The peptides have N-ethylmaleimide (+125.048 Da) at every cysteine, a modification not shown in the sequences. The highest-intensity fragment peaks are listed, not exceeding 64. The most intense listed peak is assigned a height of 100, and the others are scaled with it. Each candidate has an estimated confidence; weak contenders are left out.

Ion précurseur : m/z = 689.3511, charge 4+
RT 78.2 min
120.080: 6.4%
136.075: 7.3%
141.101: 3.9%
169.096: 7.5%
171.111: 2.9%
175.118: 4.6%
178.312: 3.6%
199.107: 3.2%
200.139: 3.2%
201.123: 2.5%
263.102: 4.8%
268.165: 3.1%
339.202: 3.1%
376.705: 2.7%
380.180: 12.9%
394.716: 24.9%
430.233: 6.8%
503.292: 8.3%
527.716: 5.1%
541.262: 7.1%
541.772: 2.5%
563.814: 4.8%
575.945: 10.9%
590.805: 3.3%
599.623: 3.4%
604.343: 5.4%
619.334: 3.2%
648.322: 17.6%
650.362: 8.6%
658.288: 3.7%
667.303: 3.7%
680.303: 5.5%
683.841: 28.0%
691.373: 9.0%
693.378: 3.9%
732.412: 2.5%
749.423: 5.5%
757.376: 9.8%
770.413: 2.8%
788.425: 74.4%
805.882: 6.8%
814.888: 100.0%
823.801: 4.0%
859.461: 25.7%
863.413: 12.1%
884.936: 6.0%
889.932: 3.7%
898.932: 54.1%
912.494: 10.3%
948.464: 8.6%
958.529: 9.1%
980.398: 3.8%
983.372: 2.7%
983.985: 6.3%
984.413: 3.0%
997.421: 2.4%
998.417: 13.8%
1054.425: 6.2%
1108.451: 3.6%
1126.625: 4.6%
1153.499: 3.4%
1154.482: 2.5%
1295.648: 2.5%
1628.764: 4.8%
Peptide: DRPIHLSFDVDAFDPAVAPSTGTAVR
Match confidence: 0.99
PTMs: none; Formula: C122H188N34O39; Theoretical neutral mass: 2753.3773 Da; Intensity explained: 77%; Bond coverage: 15 of 25
Matched peaks: 120.080 [imm F]; 141.101 [int PA-CO]; 169.096 [int PA]; 171.111 [int AV]; 175.118 [y1]; 201.123 [int LS]; 263.102 [int FD]; 268.165 [int PAV]; 339.202 [int PAVA]; 394.716 [y8++]; 430.233 [y9++]; 503.292 [y5]; 563.814 [y12++]; 575.945 [b15+++]; 590.805 [b10++]; 599.623 [b16+++]; 604.343 [y6]; 619.334 [b5]; 648.322 [b11++]; 683.841 [b12++]; 691.373 [y7]; 732.412 [b6]; 757.376 [b13++]; 770.413 [y8-H2O]; 788.425 [y8]; 805.882 [b14-H2O++]; 814.888 [b14++]; 859.461 [y9]; 863.413 [b15++]; 889.932 [b16-H2O++]; 898.932 [b16++]; 948.464 [b17++]; 958.529 [y10]; 983.985 [b18++]; 1126.625 [y12]; 1628.764 [b14]

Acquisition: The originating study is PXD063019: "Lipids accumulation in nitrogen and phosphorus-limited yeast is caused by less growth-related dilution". Species in the dataset: Yarrowia lipolytica and Rhodotorula toruloides. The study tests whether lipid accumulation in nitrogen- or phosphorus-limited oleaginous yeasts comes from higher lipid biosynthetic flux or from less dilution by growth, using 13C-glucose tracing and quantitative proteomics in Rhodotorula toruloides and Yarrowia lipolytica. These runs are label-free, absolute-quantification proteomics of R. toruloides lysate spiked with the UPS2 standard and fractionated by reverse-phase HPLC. Conditions of this sample: strain: IFO0880; material: cells; method: label-free data-dependent acquisition, Orbitrap Fusion Lumos. Proteins were subjected to digestion with trypsin. Fragmentation was done with HCD.